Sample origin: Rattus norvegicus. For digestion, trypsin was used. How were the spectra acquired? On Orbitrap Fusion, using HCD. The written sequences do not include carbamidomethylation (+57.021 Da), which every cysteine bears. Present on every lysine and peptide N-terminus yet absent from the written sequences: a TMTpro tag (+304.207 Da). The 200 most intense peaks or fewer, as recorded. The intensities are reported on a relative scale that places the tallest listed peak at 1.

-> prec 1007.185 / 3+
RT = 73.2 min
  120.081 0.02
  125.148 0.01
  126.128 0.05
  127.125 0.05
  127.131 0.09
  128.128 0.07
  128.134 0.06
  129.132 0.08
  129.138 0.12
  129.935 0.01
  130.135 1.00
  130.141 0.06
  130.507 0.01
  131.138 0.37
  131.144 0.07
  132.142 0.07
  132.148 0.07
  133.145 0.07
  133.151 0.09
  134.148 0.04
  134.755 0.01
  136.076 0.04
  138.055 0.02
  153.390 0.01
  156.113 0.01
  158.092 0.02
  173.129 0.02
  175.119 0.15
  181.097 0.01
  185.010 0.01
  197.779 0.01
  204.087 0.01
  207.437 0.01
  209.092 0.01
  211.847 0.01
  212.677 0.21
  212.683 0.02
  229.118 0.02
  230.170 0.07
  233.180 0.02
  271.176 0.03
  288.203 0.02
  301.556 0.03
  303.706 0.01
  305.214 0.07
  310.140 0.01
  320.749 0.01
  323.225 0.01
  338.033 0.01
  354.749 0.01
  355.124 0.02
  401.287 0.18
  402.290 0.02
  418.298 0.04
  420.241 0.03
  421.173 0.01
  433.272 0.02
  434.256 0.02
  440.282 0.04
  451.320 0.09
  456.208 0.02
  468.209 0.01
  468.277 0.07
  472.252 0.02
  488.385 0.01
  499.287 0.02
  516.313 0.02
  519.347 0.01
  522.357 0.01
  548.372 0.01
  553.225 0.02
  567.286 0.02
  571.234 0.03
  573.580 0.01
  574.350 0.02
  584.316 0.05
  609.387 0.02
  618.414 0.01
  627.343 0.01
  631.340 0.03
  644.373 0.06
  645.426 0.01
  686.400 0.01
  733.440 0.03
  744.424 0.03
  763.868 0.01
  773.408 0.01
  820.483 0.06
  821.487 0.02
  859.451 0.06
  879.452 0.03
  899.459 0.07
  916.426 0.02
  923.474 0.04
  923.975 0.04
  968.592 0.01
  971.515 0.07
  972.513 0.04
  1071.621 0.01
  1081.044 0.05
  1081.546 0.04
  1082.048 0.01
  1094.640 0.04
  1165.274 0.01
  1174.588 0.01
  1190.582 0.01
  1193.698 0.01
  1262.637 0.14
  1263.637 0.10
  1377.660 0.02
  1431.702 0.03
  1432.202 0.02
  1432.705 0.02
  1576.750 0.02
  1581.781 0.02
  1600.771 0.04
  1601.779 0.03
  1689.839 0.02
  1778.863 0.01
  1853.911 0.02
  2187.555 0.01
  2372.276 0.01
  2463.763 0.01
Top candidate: YYLDSLDRIGAADYQPTEQDILR (prob. 0.99)
Modified residues: only the fixed ones | Formula: C128[13C]7H208N32[15N]2O44 | Monoisotopic mass: 3018.5259 Da | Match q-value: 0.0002 | Species: Rattus norvegicus | Observed mass: 3018.533 Da
Explained peaks: y1 (175.119); y2 (288.203); y3 (401.287); y4 (516.313); y5 (644.373); y6 (773.408); y8 (971.515); y10 (1262.637); y11 (1377.660); y14 (1576.750); y15 (1689.839); y16^2+ (923.474); y19^2+ (1081.044); b1 (468.277); b2 (631.340); b3 (744.424); b4 (859.451); b7 (1174.588); b13^2+ (879.452); y1-NH3 (158.092); y2-NH3 (271.176); y4-NH3 (499.287); y5-NH3 (627.343); a1 (440.282); int. LD (229.118); int. AADY (421.173); int. QPTE (456.208); int. SLDR (472.252); int. PTEQD (571.234); immonium Y (136.076); cleaved tag (305.214); tag reporter (126.128); tag reporter (127.125); tag reporter (127.131); tag reporter (128.128); tag reporter (128.134); tag reporter (129.132); tag reporter (129.138); tag reporter (130.135); tag reporter (130.141); tag reporter (131.138); tag reporter (131.144); tag reporter (132.142); tag reporter (132.148); tag reporter (133.145); tag reporter (133.151); tag reporter (134.148); y3 M+1 (402.290); y16^2+ M+1 (923.975); y8 M+1 (972.513); y19^2+ M+1 (1081.546); y19^2+ M+2 (1082.048); y10 M+1 (1263.637)